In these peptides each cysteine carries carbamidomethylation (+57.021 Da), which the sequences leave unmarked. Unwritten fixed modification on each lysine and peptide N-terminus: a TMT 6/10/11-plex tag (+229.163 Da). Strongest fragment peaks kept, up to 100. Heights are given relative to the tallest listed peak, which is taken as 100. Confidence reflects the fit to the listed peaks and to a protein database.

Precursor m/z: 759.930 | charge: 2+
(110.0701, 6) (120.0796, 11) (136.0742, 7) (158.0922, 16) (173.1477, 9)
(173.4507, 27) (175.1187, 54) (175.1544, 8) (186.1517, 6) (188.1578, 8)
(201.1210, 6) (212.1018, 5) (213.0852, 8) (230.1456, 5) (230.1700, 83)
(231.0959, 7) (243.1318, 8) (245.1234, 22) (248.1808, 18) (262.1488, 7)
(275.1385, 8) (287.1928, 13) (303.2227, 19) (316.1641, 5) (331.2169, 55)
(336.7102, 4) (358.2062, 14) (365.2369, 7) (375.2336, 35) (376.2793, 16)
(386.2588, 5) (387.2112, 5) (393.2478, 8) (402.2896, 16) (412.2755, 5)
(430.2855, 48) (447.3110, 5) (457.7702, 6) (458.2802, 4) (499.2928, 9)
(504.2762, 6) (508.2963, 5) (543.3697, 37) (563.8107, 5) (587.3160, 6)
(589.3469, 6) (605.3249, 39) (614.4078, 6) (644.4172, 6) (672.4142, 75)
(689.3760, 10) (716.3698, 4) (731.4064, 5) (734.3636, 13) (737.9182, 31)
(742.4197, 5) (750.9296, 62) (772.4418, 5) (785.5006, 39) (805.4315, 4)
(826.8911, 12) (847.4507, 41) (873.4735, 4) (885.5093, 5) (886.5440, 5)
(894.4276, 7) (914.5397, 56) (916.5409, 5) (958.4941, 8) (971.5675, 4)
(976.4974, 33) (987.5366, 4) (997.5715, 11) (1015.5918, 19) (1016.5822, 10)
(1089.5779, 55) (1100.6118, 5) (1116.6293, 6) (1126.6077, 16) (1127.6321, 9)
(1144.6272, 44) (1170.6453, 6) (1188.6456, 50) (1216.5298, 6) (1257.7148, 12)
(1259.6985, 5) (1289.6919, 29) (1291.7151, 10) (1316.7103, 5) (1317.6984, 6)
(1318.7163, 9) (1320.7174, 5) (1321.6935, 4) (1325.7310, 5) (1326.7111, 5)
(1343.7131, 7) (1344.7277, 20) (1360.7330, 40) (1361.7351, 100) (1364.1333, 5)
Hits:
- TVLELETELSR, probability 99%
Chemical formula: C63[13C]4H116N15[15N]O23
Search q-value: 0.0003
Precursor neutral mass: 1517.845 Da
Residues whose order the peaks leave open: none
Annotation: y1 = 175.1187; y2 = 262.1488; y3 = 375.2336; y4 = 504.2762; y5 = 605.3249; y6 = 734.3636; y7 = 847.4507; y8 = 976.4974; y9 = 1089.5779; y10 = 1188.6456; b1 = 331.2169; b2 = 430.2855; b3 = 543.3697; b4 = 672.4142; b5 = 785.5006; b6 = 914.5397; b7 = 1015.5918; b8 = 1144.6272; b9 = 1257.7148; y1-NH3 = 158.0922; y2-NH3 = 245.1234; y3-NH3 = 358.2062; y5-H2O = 587.3160; y10-H2O = 1170.6453; b2-H2O = 412.2755; b7-H2O = 997.5715; b8-H2O = 1126.6077; a1 = 303.2227; a2 = 402.2896; a4 = 644.4172; a6 = 886.5440; a8 = 1116.6293; parent-H2O^2 = 750.9296; LS internal = 201.1210; ET-H2O internal = 213.0852; ET internal = 231.0959; LE internal = 243.1318; cleaved tag = 230.1700

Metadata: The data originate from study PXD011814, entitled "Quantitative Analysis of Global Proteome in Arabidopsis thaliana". The sample comes from Arabidopsis thaliana. Recorded for this sample: material: seedling. Enzyme used for proteolysis: trypsin. Fragmentation was carried out by HCD, with Q Exactive as the instrument.